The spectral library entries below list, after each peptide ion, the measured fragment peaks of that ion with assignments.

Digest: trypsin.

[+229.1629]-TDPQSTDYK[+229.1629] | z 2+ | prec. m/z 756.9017
115.083 4
116.125 6
139.050 6
153.063 5
155.082 4
155.127 6
156.072 6
157.131 9
159.132 7
171.072 5
173.148 15
175.154 12
188.159 5
215.140 5
230.168 22 intact tag
253.134 4
303.223 6 a1
331.217 12 b1
400.239 4
420.220 4
446.242 72 b2
446.292 4
524.401 5
539.338 51 y2
543.303 6 b3
591.802 5 y8^2
644.364 5
654.369 8 y3
655.364 4
657.241 5
660.870 5
671.352 8 b4
715.886 4
725.908 5
734.506 4
734.888 11
735.331 5
735.370 4
742.396 6
747.837 5
747.880 5
747.895 12 prec-18^2
748.394 16 prec-17^2
748.432 5
758.870 19
759.392 7
842.442 17 y5
859.440 5 b6
877.455 5
911.432 5
911.448 5
912.432 7
974.456 21 b7
975.474 15
1066.551 5
1067.553 100 y7
1182.608 6
1183.593 10
1283.613 5
1283.635 5
1338.641 6
1354.671 6
1355.675 10
1359.698 4
Confidence: 0.95

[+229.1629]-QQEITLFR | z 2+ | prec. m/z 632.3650
112.086 5 R-17 immonium
115.085 4
116.070 6
120.080 30 F immonium
158.091 17 y1-17
171.075 4
173.149 5
175.118 100 y1
176.158 7
186.151 7
187.142 9 internal IT-28
188.159 16
190.095 17
197.125 5
200.102 5
201.100 4
203.112 4
204.108 3
215.137 16 internal IT
229.168 4
230.113 4 internal QE-28
230.169 48 intact tag
233.165 8 internal LF-28
240.096 6 internal QE-18
243.647 3
247.196 9
257.124 2
258.107 12 internal QE
261.160 3 internal LF
262.156 2
305.161 12 y2-17
322.188 2 y2
330.233 9 a1
358.228 7 b1
415.240 3
418.243 4 y3-17
435.269 4 y3
454.226 3
486.288 7 b2
536.313 3 y4
587.332 3 a3
598.302 3 b3-17
610.351 6
615.327 34 b3
623.359 5 prec-18^2
623.854 12 prec-17^2
649.399 11 y5
700.420 3 a4
728.410 22 b4
778.443 8 y6
785.431 6
811.446 10 b5-18
829.459 32 b5
889.486 3 y7-17
906.505 18 y7
924.535 4 b6-18
942.546 21 b6
1017.545 3
1034.559 7
1088.574 5
1089.596 9 b7
1091.578 4
1105.599 19
1106.599 38
Confidence: 0.99

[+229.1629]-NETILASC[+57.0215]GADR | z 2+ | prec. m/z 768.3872
112.086 11 R-17 immonium
113.070 8
115.085 4
120.078 3
133.040 6
133.045 3
157.059 7
157.108 5 y1-18
158.056 5
158.092 6 y1-17
159.093 5
171.072 4
174.148 4
175.118 100 y1
175.156 9
185.091 9
185.129 3 internal LA
188.159 14
230.169 20 intact tag
256.139 4
333.147 4
418.195 3
436.756 3
473.255 5 b2
473.338 4
480.208 4
505.291 4
514.313 3
574.302 18 b3
579.821 4
668.365 3
676.266 4
687.381 12 b4
692.333 4
715.882 4
725.878 4
728.392 4
732.391 7
733.382 4
736.304 8 y7
737.869 8
745.845 3
745.878 3
746.871 4
747.374 29
751.367 6
753.392 4
753.434 3
758.869 6
758.891 3
759.381 14 prec-18^2
759.877 30 prec-17^2
770.407 6
771.397 4
771.915 4
800.470 16 b5
801.489 4
849.385 10 y8
871.510 17 b6
1063.528 5 y10
1361.652 8 b11
1378.645 8
1380.643 3
1381.641 4
Confidence: 0.99

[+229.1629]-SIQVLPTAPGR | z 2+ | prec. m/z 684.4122
115.056 10
120.079 27
120.085 14
155.081 15
158.090 11 y1-17
169.096 19
173.150 17
175.118 100 y1
177.121 15
181.095 26
183.114 10
186.154 12
187.070 12
188.161 12
199.103 10
228.133 10
230.171 26 intact tag
248.180 28
256.094 10
273.209 10
314.160 13
317.202 10 b1
323.191 16
383.201 15 y4-17
385.763 12
433.291 11
468.801 10
501.793 10
529.314 11
530.347 13 a3
558.343 48 b3
588.353 10
598.328 62 y6
611.403 13
620.816 13
629.429 10
635.783 11
642.379 13
645.321 10
645.391 10
653.341 11
653.376 27
656.372 11
657.412 46 b4
662.928 10
669.407 17
675.345 10
675.403 10 prec-18^2
676.830 12
686.422 27
687.408 13
711.406 22 y7
748.380 10
763.382 12
770.500 64 b5
810.480 16 y8
1011.646 10
1051.618 31 y10
1122.554 19
1123.551 22
1138.648 15
1209.688 11
1210.694 17
1212.694 38
Confidence: 0.99

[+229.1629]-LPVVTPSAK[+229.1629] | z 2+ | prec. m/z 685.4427
141.100 9
142.122 8
157.092 6
158.090 11
159.133 8
169.134 68 internal PV-28
171.111 21
171.140 7
175.117 8
175.155 20
186.089 6
188.158 12
197.128 27 internal PV
229.118 7
229.168 6
230.169 83 intact tag
258.143 6
299.259 7
315.252 12
315.260 10 a1
316.202 8 y4^2
341.107 7
343.253 55 b1
344.264 7
353.258 6
390.706 9
440.350 8
479.739 7
482.677 7
500.247 7
504.518 7
514.321 12 y8^2
534.342 8 y3
539.373 14 b3
544.322 9
600.356 16
610.450 11 a4
628.857 8
631.398 92 y4
638.445 12 b4
646.901 7
663.434 11
676.399 7
676.431 14 prec-18^2
676.883 15
729.393 8
732.438 49 y5
739.499 8 b5
740.495 10
741.508 7
744.428 7
831.516 21 y6
841.491 16
871.526 6
930.577 14 y7
958.464 28
969.547 15
994.613 8 b8
1009.607 6 y8-18
1027.634 100 y8
1140.699 6
1212.747 7
1213.768 7
1215.750 7
Confidence: 0.99

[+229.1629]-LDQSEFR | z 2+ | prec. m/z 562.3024
112.087 4 R-17 immonium
115.086 4
116.069 6
120.080 49 F immonium
132.068 3
133.060 5
153.065 3
157.107 3 y1-18
157.131 2
158.091 36 y1-17
158.135 3
159.132 4
160.142 2
171.075 3
173.148 3
175.118 100 y1
175.134 2
176.158 3
181.059 5
186.151 6
187.128 3
188.158 13
189.085 4 internal SE-28
190.096 21
198.086 5 internal QS-18
199.070 7 internal SE-18
216.096 4 internal QS
217.081 7 internal SE
229.116 3
229.175 4
230.169 63 intact tag
231.112 6
244.092 11 internal DQ
249.122 5
262.154 3
305.160 11 y2-17
315.258 5 a1
322.186 23 y2
343.252 5 b1
458.279 17 b2
475.307 3
538.258 4 y4
553.295 4 prec-18^2
558.342 3 a3
586.337 13 b3
645.374 5 a4
648.306 4 y5-18
649.295 4 y5-17
655.358 6 b4-18
666.318 25 y5
673.370 16 b4
757.400 2
764.324 2 y6-17
774.417 15 a5
781.345 12 y6
784.400 4 b5-18
802.411 37 b5
894.429 7
921.485 4
948.452 3
949.459 10
965.466 8
966.467 30
967.468 36
Confidence: 0.99